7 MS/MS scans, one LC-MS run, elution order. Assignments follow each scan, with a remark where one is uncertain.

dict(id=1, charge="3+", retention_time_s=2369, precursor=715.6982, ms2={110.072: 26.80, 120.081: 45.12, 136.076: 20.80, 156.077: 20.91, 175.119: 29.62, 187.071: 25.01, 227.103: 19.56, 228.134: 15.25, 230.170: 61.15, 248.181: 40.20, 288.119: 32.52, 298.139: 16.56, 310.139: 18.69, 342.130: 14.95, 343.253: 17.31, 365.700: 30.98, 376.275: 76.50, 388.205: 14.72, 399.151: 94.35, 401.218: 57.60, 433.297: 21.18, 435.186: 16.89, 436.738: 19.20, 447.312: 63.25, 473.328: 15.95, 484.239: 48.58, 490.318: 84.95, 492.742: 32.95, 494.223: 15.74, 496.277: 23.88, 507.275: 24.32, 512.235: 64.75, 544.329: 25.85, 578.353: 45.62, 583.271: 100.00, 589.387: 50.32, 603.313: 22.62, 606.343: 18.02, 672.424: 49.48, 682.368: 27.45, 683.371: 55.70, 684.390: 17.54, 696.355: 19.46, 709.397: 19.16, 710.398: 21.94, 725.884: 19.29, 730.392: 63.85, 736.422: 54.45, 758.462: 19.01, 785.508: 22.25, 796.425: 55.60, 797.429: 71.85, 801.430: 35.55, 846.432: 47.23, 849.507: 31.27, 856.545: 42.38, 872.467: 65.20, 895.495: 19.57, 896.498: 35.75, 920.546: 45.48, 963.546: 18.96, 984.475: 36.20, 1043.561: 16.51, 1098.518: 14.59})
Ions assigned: 230.170 whole tag, 846.432 y8, 578.353 a4, 120.081 immonium F, 175.119 y1, 507.275 b3, 136.076 immonium Y, 606.343 b4
Interpretation: [+229.1629]-YGGVQMGFDLPTESGSLR via the M+2 peak
Assignment confidence: weak, 45%
Close rivals: another sequence or form - weak, 55%

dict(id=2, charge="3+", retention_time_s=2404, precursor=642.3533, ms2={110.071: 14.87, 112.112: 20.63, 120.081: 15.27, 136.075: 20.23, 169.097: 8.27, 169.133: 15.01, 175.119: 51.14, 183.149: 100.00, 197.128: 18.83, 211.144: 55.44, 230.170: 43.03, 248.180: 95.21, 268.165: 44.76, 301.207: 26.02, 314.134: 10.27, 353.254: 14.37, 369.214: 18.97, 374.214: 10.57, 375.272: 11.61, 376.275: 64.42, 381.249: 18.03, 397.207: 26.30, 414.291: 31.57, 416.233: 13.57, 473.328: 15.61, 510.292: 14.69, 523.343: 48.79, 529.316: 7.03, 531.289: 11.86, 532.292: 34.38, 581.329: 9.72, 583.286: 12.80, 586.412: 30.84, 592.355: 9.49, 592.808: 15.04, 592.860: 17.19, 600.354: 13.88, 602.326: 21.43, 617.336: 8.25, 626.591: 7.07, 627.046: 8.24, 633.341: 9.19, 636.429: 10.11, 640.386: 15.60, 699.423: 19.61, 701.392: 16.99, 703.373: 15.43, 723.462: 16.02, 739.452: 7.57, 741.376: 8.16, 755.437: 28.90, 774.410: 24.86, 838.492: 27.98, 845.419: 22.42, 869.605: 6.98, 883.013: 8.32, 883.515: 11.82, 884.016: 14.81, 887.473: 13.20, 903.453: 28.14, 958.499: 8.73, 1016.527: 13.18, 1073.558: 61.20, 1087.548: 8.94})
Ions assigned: 376.275 y1, 523.343 y2, 230.170 whole tag, 532.292 b4, 845.419 b7, 723.462 y4, 120.081 immonium F, 636.429 y3, 958.499 b8
Interpretation: [+229.1629]-SGSAPTDLNESLFK[+229.1629] via the M+1 peak
Assignment confidence: very strong, 98%
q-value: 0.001
Order not shown by the fragments: S1-A4, P5-D7, N9-E10

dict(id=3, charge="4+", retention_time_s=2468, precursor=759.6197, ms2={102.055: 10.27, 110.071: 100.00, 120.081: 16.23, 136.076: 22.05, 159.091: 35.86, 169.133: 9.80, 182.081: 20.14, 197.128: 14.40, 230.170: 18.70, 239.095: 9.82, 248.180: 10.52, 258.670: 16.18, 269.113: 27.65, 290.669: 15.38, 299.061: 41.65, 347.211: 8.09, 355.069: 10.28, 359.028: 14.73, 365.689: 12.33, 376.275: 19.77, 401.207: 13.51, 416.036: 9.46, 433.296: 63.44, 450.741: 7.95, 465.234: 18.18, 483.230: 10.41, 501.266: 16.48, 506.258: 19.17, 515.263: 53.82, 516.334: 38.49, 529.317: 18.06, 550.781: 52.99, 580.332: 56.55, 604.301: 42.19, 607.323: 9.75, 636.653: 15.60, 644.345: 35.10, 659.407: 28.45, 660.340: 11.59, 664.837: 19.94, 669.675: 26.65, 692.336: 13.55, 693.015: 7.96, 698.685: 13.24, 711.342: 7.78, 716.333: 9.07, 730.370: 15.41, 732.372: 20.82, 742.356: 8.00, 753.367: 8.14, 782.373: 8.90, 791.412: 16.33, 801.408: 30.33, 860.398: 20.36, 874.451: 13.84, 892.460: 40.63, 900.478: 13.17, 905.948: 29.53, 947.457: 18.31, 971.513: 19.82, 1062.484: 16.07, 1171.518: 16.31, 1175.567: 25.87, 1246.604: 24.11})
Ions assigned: 110.071 immonium H, 433.296 y2, 580.332 y3, 516.334 y3-CH4SO, 159.091 immonium W, 801.408 b5, 136.076 immonium Y, 971.513 b7, 376.275 y1, 230.170 whole tag, 1171.518 b18++, 258.670 y3-CH4SO++, 730.370 b4, 290.669 y3++, 900.478 b6, 102.055 immonium E, 347.211 y4++
Interpretation: [+229.1629]-AWNEAVAWYNEHPDEGNEIM[+15.9949]GK[+229.1629] via the M+1 peak
Assignment confidence: strong, 90%
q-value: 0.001
Order not shown by the fragments: A1-E4, W8-E18

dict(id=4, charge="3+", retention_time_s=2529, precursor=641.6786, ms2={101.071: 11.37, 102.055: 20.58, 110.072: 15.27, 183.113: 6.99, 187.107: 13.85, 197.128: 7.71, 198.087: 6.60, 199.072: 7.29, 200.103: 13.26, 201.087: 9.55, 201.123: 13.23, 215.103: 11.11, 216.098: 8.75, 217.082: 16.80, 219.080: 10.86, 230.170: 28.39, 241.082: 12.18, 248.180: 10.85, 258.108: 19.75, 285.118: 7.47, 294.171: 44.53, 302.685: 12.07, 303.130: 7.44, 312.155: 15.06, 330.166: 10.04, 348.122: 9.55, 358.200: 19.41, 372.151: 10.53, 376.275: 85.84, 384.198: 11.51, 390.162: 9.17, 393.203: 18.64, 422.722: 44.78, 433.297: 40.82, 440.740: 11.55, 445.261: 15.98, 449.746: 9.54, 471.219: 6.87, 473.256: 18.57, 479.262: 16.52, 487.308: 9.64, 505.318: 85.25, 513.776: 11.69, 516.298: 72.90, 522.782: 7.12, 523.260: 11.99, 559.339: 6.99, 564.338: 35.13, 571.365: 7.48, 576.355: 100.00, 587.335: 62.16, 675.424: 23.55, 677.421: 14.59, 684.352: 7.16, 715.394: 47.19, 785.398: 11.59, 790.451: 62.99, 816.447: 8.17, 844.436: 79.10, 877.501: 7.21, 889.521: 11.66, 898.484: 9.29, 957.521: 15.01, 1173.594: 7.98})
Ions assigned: 376.275 y1, 433.297 y2, 564.338 y3, 230.170 whole tag, 102.055 immonium E, 473.256 b3, 445.261 a3, 677.421 y4, 785.398 b6, 898.484 b7, 877.501 y6, 684.352 b5
Interpretation: [+229.1629]-GADPNTLM[+15.9949]AEIMGK[+229.1629] via the M+1 peak
Assignment confidence: very strong, 99%
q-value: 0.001
Order not shown by the fragments: G1-D3, P4-N5, A9-E10

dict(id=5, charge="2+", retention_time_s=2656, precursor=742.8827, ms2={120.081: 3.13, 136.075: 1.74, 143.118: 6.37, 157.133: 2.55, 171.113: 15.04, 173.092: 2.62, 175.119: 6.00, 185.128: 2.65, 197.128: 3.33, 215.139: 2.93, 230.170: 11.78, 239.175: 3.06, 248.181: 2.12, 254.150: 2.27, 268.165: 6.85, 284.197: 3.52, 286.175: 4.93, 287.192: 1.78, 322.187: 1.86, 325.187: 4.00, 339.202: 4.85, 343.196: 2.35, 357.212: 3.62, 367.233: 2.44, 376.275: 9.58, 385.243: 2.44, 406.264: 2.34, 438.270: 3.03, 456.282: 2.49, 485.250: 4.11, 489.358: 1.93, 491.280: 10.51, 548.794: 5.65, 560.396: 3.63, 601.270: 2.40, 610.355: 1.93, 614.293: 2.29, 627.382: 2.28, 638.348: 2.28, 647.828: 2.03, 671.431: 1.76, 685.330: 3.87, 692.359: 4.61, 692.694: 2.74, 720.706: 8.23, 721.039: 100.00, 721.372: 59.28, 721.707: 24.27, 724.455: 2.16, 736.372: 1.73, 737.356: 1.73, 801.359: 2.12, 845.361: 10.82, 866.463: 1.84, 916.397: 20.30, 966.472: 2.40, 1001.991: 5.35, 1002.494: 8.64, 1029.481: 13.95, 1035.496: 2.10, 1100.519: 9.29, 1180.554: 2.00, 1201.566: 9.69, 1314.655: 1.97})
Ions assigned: 916.397 y7, 171.113 b2, 1029.481 y8, 845.361 y6, 1201.566 y10, 1100.519 y9, 268.165 int(ALT-H2O), 143.118 a2, 175.119 y1, 286.175 int(ALT), 485.250 y3, 685.330 y5, 357.212 int(ALTA), 284.197 b3, 120.081 immonium F, 438.270 b5-H2O, 456.282 b5, 367.233 b4-H2O, 385.243 b4, 614.293 y4, 1314.655 y11, 322.187 y2, 136.075 immonium Y
Interpretation: VALTALAC[+57.0215]AEYFR
Assignment confidence: very strong, 99%
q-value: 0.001
Order not shown by the fragments: V1-A2

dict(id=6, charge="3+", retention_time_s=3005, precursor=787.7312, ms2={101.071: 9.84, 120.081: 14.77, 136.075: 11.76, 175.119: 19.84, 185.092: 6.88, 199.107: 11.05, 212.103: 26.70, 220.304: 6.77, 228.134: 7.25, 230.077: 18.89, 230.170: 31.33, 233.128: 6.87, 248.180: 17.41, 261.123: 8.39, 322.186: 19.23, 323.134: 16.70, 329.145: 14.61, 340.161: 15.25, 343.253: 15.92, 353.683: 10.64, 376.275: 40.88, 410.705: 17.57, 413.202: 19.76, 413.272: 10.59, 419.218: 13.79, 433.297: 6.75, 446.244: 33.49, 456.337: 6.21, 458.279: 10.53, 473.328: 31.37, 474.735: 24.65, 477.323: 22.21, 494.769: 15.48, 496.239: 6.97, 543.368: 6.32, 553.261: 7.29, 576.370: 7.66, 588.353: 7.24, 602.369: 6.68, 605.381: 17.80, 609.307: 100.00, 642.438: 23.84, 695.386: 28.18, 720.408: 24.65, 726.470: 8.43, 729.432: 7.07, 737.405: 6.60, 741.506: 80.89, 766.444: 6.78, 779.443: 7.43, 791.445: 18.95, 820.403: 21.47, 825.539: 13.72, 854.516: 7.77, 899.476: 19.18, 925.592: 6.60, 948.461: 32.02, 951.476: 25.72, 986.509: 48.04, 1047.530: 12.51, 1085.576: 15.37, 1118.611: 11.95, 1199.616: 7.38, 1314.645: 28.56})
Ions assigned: 609.307 b3, 986.509 y8, 446.244 b2, 948.461 b6, 230.170 whole tag, 1314.645 y11, 695.386 y5, 820.403 b5, 175.119 y1, 322.186 y2, 899.476 y7, 1085.576 y9, 340.161 int(PNQ), 120.081 immonium F, 329.145 int(VN[+0.9840]N), 1047.530 b7, 136.075 immonium Y, 101.071 immonium Q, 1199.616 y10
Interpretation: [+229.1629]-TDYPNQVN[+0.9840]NVSGFPYIFR
Assignment confidence: moderate, 80%
Close rivals: [+229.1629]-TDYPNQVNN[+0.9840]VSGFPYIFR - very weak, 10%

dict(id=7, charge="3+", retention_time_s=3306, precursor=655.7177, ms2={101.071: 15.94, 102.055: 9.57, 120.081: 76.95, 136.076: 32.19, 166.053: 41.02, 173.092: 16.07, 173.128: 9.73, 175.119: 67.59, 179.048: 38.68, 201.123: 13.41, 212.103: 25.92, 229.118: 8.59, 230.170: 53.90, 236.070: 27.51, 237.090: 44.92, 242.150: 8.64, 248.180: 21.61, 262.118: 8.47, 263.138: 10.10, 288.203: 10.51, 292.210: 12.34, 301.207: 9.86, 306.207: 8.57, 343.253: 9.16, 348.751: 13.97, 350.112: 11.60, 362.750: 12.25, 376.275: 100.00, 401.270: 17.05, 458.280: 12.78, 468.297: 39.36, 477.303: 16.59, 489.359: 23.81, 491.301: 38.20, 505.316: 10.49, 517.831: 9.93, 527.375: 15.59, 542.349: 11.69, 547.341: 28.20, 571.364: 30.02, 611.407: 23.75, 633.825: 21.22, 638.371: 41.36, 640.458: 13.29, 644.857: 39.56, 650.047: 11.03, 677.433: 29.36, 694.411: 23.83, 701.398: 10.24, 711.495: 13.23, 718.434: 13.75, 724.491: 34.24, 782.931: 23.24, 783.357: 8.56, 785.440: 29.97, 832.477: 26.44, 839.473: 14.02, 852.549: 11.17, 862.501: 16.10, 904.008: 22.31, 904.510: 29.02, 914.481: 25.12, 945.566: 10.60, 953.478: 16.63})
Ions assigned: -
Interpretation: unknown

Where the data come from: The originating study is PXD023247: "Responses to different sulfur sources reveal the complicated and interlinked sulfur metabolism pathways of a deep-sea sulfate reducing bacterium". The material is from Oceanidesulfovibrio marinus. Sample details: run type: fraction series; strain: CS1; material: cells. The protease used was trypsin. Instrument: Q Exactive Plus; fragmentation: HCD.